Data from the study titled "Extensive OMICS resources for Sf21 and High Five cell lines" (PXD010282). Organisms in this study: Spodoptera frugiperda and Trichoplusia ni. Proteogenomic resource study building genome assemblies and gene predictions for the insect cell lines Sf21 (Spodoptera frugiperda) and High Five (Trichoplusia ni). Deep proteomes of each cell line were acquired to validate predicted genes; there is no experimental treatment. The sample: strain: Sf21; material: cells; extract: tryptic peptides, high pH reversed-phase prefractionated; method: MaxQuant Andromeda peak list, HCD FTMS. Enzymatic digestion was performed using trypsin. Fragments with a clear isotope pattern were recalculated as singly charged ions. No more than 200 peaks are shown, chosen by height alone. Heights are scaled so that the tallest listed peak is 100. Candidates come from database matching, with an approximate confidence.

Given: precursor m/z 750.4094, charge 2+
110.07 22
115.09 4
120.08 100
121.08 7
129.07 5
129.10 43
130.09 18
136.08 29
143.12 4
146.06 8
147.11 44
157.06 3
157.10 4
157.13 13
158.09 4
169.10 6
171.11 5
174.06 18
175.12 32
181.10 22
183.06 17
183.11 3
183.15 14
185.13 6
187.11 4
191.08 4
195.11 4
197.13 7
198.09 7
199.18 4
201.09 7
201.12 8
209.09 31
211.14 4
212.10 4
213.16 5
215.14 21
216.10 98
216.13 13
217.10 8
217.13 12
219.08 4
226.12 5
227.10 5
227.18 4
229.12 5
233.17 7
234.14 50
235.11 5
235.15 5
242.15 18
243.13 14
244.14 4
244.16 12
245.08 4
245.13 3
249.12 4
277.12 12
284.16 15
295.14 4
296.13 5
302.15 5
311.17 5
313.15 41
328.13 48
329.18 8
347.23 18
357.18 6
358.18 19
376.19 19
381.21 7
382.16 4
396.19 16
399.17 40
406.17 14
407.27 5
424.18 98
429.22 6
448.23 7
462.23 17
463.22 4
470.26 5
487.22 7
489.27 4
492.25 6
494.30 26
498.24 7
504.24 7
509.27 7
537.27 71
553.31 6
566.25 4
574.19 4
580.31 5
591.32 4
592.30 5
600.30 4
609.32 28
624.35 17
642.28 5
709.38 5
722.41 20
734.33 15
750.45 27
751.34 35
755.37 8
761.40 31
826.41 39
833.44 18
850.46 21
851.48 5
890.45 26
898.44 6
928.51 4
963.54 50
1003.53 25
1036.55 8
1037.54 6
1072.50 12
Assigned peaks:
* 147.11 = y1 +K
* 234.14 = y2 +S
* 347.23 = y3 +L
* 494.30 = y4 +F
* 609.32 = y5 +D
* 722.41 = y6 +L
* 850.46 = y7 +Q
* 963.54 = y8 +L
* 209.09 = b2 +[-17.0265]-QP
* 296.13 = b3 +S
* 424.18 = b4 +Q
* 537.27 = b5 +L
* 129.10 = y1-H2O
* 130.09 = y1-NH3
* 216.13 = y2-H2O
* 591.32 = y5-H2O
* 592.30 = y5-NH3
* 833.44 = y7-NH3
* 191.08 = b2-H2O
* 406.17 = b4-H2O
* 181.10 = a2
* 396.19 = a4
* 509.27 = a5
* 295.14 = int(PSQ-H2O)
* 311.17 = int(SQL-H2O)
* 313.15 = int(PSQ)
* 329.18 = int(SQL)
* 357.18 = int(QLD)
* 376.19 = int(LDF)
* 463.22 = int(DFLS)
* 489.27 = int(LDFL)
* 504.24 = int(QLDF)
* 120.08 = immonium F
* 121.08 = immonium F isotope
* 235.15 = y2 isotope
Ranking:
1. [-17.0265]-QPSQLLQLDFLSK 0.99
Modified residues: cyclisation to pyroglutamate on the N-terminus; Monoisotopic mass: 1498.8031 Da; Precursor error: +0.7 ppm; Backbone bonds with an ion: 11 of 12; Order not shown by the fragments: Q1-P2